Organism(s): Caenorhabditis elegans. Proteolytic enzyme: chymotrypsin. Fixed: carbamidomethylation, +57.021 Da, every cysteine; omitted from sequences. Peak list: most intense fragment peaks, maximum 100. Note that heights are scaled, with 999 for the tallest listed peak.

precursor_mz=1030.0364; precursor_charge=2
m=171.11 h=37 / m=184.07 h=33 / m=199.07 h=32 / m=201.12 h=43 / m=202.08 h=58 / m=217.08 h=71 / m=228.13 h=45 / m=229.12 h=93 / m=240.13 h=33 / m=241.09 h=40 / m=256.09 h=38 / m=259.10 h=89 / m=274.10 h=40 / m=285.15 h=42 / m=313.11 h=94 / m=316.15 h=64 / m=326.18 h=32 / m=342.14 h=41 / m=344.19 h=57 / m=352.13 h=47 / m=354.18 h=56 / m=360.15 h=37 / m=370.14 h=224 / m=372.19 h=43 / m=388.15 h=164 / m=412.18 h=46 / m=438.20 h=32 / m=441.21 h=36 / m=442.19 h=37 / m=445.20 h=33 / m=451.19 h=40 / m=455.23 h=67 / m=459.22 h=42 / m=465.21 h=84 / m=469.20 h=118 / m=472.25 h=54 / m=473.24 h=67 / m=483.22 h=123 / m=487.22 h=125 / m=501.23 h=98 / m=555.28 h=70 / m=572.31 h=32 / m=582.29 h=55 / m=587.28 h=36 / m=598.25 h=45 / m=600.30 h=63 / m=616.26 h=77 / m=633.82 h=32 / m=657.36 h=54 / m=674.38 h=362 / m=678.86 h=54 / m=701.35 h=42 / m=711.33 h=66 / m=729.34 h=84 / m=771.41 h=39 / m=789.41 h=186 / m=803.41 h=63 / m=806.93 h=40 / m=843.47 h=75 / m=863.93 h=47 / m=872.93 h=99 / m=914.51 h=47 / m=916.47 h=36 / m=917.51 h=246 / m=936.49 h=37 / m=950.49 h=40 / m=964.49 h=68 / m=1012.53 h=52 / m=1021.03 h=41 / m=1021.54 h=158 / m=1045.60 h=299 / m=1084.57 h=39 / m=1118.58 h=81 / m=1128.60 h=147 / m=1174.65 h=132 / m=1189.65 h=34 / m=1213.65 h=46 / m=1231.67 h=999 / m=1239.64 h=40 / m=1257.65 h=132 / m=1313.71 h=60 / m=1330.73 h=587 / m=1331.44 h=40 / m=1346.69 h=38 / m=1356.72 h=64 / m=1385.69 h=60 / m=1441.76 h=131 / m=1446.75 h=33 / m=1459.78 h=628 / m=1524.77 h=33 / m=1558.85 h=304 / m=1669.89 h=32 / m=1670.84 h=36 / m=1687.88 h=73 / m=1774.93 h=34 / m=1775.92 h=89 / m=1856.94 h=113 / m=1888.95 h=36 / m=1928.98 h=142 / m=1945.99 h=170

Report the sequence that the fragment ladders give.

From precursor m/z 1030.0364 and charge 2+, the neutral mass comes to 2058.058 Da.

y ladder, read from the C-terminal end, beginning with water plus a proton (19.018):
y ion 674.38: +655.36 = a gap, not read here
y ion 789.41: +115.03 = D
y ion 917.51: +128.10 = K
y ion 1045.60: +128.09 = K
y ion 1174.65: +129.05 = E
y ion 1231.67: +57.02 = G
y ion 1330.73: +99.06 = V
y ion 1459.78: +129.05 = E
y ion 1558.85: +99.07 = V
y ion 1687.88: +129.03 = E
y ion 1888.95: +201.07 = a gap, perhaps N + S
y ion 1945.99: +57.04 = G
From the final y ion to the full peptide (MH+): 113.08 = L/I

The b ladder begins at 1.007 (a proton) and is read from the N-terminus:
b2 171.11: +170.10 = a gap, perhaps A + V, or G + L/I
b3 228.13: +57.02 = G
b4 285.15: +57.02 = G
b5 372.19: +87.04 = S
b6 501.23: +129.04 = E
b7 600.30: +99.07 = V
b8 729.34: +129.04 = E
b ion 1385.69: +656.35 = a gap, not read here
b ion 1856.94: +471.25 = a gap, not read here
Step from the last b ion to MH+ less water: 184.11 = a gap, perhaps A + L/I

These steps get as far as LGGGSEVEVGEKKD[gap 471.25][gap 184.11], leaving the gaps open. Mass does not tell L from I, so L stands for either.

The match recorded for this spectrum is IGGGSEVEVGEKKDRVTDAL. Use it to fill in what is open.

Gap 471.25 -> RVTD (471.244)
Gap 184.11 -> AL (184.121)
Total: 2058.059 Da calculated, 2058.058 Da from the precursor.

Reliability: 0.99
Peak annotations: 674.38 is y6+ | 789.41 is y7+ | 917.51 is y8+ | 1045.60 is y9+ | 1174.65 is y10+ | 1231.67 is y11+ | 1330.73 is y12+ | 1459.78 is y13+ | 1558.85 is y14+ | 1687.88 is y15+ | 1774.93 is y16+ | 916.47 is y17++ | 1888.95 is y18+ | 1945.99 is y19+ | 171.11 is b2+ | 228.13 is b3+ | 285.15 is b4+ | 372.19 is b5+ | 501.23 is b6+ | 600.30 is b7+ | 729.34 is b8+ | 1385.69 is b14+ | 1856.94 is b18+ | 964.49 is b19++ | 657.36 is y6-NH3+ | 1213.65 is y11-H2O+ | 1313.71 is y12-NH3+ | 1441.76 is y13-H2O+ | 1669.89 is y15-H2O+ | 354.18 is b5-H2O+ | 483.22 is b6-H2O+ | 582.29 is b7-H2O+ | 711.33 is b8-H2O+ | 1524.77 is b15-NH3+ | 344.19 is a5+ | 473.24 is a6+ | 572.31 is a7+ | 701.35 is a8+ | 1021.03 is parent-H2O++ | 184.07 is internal GGS-H2O | 199.07 is internal SE-H2O | 201.12 is internal VT | 202.08 is internal GGS | 217.08 is internal SE | 229.12 is internal EV | 256.09 is internal GSE-H2O | 259.10 is internal GGGS | 274.10 is internal GSE | 316.15 is internal SEV | 445.20 is internal SEVE | 472.25 is internal DRVT